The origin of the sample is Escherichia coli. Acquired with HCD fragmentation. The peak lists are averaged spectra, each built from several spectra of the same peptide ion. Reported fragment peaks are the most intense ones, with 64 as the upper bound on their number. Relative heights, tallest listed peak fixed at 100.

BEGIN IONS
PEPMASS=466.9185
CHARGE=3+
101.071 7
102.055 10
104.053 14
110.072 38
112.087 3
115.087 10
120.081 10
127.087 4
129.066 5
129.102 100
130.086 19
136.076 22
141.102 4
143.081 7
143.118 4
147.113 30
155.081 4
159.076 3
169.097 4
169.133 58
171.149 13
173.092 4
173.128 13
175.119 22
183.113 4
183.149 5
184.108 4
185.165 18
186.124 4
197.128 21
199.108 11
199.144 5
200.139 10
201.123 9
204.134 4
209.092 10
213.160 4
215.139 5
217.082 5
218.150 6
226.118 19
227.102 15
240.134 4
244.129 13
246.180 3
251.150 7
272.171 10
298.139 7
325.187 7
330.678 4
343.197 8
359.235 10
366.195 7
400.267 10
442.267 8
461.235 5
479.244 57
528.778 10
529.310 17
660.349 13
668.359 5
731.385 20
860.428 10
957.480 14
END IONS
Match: DKVVPEAMEKPR (secure)
Formula: C60H103N17O19S; Matched intensity: 37%; Bond coverage: 10 of 11; Species: Escherichia coli; Order taken from the database: D1-K2
Peaks accounted for: 102.06 imm. E, 104.05 imm. M, 112.09 imm. R-17, 175.12 y1, 226.12 b2-18, 227.10 b2-17, 244.13 b2, 272.17 y2, 298.14 internal PEA, 325.19 b3-18, 330.68 y5^2+, 343.20 b3, 366.20 y6^2+, 400.27 y3, 442.27 b4, 479.24 y8^2+, 528.78 y9^2+, 529.31 y4, 660.35 y5, 668.36 b6, 731.39 y6, 860.43 y7, 957.48 y8